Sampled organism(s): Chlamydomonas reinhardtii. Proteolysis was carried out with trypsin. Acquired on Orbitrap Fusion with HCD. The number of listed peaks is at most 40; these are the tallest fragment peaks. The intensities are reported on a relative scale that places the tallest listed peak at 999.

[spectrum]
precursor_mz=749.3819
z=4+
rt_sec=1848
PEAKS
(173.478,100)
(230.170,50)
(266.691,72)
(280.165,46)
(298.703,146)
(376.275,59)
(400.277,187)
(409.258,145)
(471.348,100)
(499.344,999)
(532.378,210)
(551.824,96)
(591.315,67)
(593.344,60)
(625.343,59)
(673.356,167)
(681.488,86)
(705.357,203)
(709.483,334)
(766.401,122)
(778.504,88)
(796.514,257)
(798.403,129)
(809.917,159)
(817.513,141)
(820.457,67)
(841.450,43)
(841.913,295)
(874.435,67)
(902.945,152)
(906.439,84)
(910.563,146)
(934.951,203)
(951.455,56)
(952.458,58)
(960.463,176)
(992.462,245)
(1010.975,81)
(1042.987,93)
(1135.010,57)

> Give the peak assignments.
y2 +K[TMT6plex]R = 532.38; y2^2 = 266.69; y5 +GLD = 817.51; y5^2 = 409.26; y8^2 +GLD = 551.82; y9^2 +M[Oxidation] = 625.34; y10^2 +C[Carbamidomethyl] = 705.36; y11^2 +W = 798.40; y12^2 +S = 841.91; y13^2 +E = 906.44; y14^2 +G = 934.95; y15^2 +N[Deamidated] = 992.46; y16^2 +T = 1042.99; b2 +[TMT6plex]-GL = 400.28; b3 +V = 499.34; b5 +PL = 709.48; b6 +S = 796.51; b7 +N = 910.56; y9-64^2 = 593.34; y10-64^2 = 673.36; y11-64^2 = 766.40; y12-64^2 = 809.92; y13-64^2 = 874.44; y14-64^2 = 902.95; y15-64^2 = 960.46; y18-17^2 = 1135.01; b6-18 = 778.50; a3 = 471.35; a5 = 681.49; intact tag = 230.17

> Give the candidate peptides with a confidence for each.
- [TMT6plex]-GLVPLSNTN[Deamidated]GESWC[Carbamidomethyl]M[Oxidation]GLDGLDK[TMT6plex]R	very strong

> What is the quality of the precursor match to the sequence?
The error is -0.2 ppm, given a calculated m/z of 749.3821.

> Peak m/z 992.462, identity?
Assignment for m/z 992.462: y15^2, i.e. the last 15 residues (NGESWCMGLDGLDKR), charge 2+.

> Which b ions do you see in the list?
b2, b3, b5, b6 and b7.